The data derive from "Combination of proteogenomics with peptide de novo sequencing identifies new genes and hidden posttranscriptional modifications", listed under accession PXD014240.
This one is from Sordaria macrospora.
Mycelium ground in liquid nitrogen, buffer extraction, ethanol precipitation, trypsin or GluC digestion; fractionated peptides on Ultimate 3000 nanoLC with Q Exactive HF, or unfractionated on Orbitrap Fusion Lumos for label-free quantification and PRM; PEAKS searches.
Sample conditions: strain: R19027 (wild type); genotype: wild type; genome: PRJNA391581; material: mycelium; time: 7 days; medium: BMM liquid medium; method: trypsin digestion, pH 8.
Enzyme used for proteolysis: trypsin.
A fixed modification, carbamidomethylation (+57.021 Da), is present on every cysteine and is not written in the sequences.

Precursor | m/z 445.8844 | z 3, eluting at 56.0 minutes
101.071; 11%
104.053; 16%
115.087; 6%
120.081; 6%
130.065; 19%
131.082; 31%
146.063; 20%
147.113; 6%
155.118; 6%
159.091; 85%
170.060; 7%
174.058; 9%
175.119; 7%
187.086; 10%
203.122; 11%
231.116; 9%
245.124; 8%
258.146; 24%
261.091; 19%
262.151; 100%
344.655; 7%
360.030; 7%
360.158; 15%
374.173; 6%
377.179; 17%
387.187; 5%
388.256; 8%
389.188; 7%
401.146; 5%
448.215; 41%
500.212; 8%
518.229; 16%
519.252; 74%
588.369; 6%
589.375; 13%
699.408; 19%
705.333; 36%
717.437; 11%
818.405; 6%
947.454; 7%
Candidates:
1) SAVMEIWAADSR, 0.99
Formula: C57H90N16O19S
Theoretical neutral mass: 1334.6289 Da
Precursor error: +1.9 ppm
Share of listed intensity explained: 74%
Cleavages seen: 9 of 11
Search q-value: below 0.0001
Species: Sordaria macrospora
Order taken from the database: S1-V3
What each peak is: 104.053 (immonium M); 131.082 (a2); 159.091 (immonium W); 175.119 (y1); 203.122 (internal VM-CO); 231.116 (internal VM); 245.124 (y2-NH3); 258.146 (b3); 261.091 (internal ME); 262.151 (y2); 344.655 (y6-NH3^2); 360.158 (internal VME); 374.173 (internal MEI); 377.179 (y3); 389.188 (b4); 448.215 (y4); 518.229 (b5); 519.252 (y5); 705.333 (y6); 947.454 (y8)